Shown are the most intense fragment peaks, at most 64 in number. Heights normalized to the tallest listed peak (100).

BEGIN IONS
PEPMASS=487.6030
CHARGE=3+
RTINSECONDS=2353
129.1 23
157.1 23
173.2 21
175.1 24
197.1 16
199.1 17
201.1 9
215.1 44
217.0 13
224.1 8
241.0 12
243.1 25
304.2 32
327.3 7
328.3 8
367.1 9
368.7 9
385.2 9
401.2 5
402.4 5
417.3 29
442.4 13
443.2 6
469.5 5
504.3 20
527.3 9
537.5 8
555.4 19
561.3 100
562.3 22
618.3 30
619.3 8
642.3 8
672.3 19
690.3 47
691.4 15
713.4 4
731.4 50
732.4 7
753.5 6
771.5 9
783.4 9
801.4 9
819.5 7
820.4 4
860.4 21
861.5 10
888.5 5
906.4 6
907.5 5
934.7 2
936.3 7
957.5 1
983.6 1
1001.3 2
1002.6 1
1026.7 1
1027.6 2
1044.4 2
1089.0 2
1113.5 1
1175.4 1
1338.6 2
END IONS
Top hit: KILSLSEEGSLER [very strong]
Molecular formula: C62H109N17O23 | Intensity explained: 52% | Bonds covered: 9 of 12 | From protein: Rap guanine nucleotide exchange factor 2 (Rapgef2, Q8CHG7) | Taxon: Mus musculus | Precursor neutral mass: 1459.787 Da
Peak identities: 157.1 y1-H2O, 175.1 y1, 224.1 b2-H2O, 304.2 y2, 327.3 a3, 401.2 y7-H2O^2, 417.3 y3, 442.4 b4, 504.3 y4, 537.5 b5-H2O, 555.4 b5, 561.3 y5, 562.3 y5+i, 642.3 b6, 672.3 y6-H2O, 690.3 y6, 691.4 y6+i, 753.5 b7-H2O, 771.5 b7, 801.4 y7-H2O, 819.5 y7, 820.4 y7+i, 888.5 y8-H2O, 906.4 y8, 957.5 b9, 1027.6 b10-NH3

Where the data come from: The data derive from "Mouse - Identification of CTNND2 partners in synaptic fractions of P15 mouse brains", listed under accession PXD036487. Sampled organism(s): Mus musculus. Sample details: strain: Swiss; material: brain synaptic membrane fraction; time: postnatal day 15. Digest: trypsin. Spectra were acquired by HCD fragmentation; the instrument was Orbitrap Fusion. MS2 resolution: low (0.5 m/z tolerance).